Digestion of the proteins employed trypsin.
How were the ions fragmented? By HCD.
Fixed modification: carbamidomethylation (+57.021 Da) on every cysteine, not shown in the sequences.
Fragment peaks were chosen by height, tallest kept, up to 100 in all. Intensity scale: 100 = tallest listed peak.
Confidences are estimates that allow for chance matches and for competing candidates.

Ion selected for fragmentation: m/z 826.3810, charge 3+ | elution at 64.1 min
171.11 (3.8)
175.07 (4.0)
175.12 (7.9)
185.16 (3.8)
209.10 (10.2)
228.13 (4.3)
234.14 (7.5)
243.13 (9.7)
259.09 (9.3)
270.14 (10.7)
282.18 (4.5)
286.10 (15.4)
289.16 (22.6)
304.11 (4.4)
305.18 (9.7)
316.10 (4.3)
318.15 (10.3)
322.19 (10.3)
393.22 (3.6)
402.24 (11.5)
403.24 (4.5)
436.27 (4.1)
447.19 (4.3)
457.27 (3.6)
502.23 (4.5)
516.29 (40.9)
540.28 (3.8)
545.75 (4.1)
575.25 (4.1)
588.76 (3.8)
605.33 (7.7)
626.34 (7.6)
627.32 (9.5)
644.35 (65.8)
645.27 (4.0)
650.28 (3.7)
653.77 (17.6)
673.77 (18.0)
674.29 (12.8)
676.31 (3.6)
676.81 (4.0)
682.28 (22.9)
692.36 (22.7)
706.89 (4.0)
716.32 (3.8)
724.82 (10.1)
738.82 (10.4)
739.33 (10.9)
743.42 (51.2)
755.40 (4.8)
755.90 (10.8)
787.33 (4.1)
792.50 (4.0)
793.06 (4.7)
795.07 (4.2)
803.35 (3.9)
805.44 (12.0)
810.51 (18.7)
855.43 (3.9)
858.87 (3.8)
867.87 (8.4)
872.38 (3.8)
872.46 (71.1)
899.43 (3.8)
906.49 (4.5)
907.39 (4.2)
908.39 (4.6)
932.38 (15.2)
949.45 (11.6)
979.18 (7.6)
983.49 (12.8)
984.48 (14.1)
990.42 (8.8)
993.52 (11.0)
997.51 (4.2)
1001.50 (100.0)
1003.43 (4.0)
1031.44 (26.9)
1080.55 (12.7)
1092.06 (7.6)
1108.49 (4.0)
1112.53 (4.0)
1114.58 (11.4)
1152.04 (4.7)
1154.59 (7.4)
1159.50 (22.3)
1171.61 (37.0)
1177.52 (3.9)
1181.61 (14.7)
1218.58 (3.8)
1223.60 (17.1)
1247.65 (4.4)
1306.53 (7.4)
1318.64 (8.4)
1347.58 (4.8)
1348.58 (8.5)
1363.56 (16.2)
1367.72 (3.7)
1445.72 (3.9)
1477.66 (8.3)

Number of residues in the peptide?
A total of 21 residues.

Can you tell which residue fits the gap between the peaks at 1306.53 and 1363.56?
Observed difference: 57.03. Matching residue: glycine (G). Residue mass: 57.02.

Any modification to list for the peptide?
Yes. The peptide carries the following: oxidation on M11.

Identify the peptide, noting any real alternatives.
SSEFETHNVQM[Oxidation]GLEEVQNINR (very high)

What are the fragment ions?
171.11: internal GL
175.07: b_2+
175.12: y_1+
228.13: internal VQ
243.13: internal LE
259.09: internal EE
286.10: b_3-H2O+
289.16: y_2+
304.11: b_3+
318.15: internal M[Oxidation]GL
402.24: y_3+
447.19: internal M[Oxidation]GLE
516.29: y_4+
627.32: y_5-NH3+
644.35: y_5+
653.77: b_11++
673.77: b_12-NH3++
682.28: b_12++
738.82: b_13++
739.33: b_13++ 13C
743.42: y_6+
803.35: b_14++
855.43: y_7-NH3+
858.87: b_15-H2O++
867.87: b_15++
872.46: y_7+
908.39: b_16-H2O++
932.38: b_8+
983.49: y_8-H2O+
984.48: y_8-NH3+
1001.50: y_8+
1031.44: b_9+
1114.58: y_9+
1152.04: y_19++
1154.59: y_10-NH3+
1159.50: b_10+
1171.61: y_10+
1306.53: b_11+
1318.64: y_11+
1363.56: b_12+

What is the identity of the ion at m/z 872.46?
m/z 872.46 is identified as y_7+, representing the last 7 residues (EVQNINR), charge 1+.